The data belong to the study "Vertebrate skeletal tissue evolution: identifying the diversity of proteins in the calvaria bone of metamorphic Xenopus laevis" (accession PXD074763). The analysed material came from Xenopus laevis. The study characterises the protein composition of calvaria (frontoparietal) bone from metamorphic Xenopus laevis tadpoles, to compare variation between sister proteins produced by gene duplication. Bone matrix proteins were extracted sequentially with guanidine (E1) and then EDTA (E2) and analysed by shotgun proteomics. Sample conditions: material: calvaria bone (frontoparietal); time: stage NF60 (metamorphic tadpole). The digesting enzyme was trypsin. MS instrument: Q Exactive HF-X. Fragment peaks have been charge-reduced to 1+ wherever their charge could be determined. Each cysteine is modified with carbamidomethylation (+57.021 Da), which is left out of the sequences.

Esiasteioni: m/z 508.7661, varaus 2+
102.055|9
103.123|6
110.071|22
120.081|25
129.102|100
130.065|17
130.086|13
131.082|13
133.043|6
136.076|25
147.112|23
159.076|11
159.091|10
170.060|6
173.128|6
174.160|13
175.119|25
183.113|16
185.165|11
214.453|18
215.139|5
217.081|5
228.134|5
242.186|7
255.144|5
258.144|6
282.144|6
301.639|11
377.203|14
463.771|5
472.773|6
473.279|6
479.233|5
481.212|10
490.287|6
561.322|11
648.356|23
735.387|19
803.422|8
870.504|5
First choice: [Gln->pyro-Glu]-QVASSALTEK, 99%
Modified residues: cyclisation to pyroglutamate on the N-terminus; Chemical formula: C43H73N11O17; Monoisotopic mass: 1015.5186 Da; Precursor error: -0.9 ppm; Intensity explained: 45%; Cleavages seen: 6 of 9; Source protein: Serine protease inhibitor A6 (serpina3m.L, A0A1L8F9L2); Protein positions: 53-62; Protein's organism: Xenopus laevis
What each peak is:
102.055|9 imm E
103.123|6 ?
110.071|22 ?
120.081|25 ?
129.102|100 y1-18
130.065|17 ?
130.086|13 y1-17
131.082|13 ?
133.043|6 ?
136.076|25 ?
147.112|23 y1
159.076|11 ?
159.091|10 ?
170.060|6 ?
173.128|6 ?
174.160|13 ?
175.119|25 ?
183.113|16 a2
185.165|11 ?
214.453|18 ?
215.139|5 ?
217.081|5 ?
228.134|5 ?
242.186|7 ?
255.144|5 ?
258.144|6 y2-18
282.144|6 b3
301.639|11 ?
377.203|14 y3
463.771|5 ?
472.773|6 ?
473.279|6 ?
479.233|5 ?
481.212|10 ?
490.287|6 y4
561.322|11 y5
648.356|23 y6
735.387|19 y7
803.422|8 ?
870.504|5 ?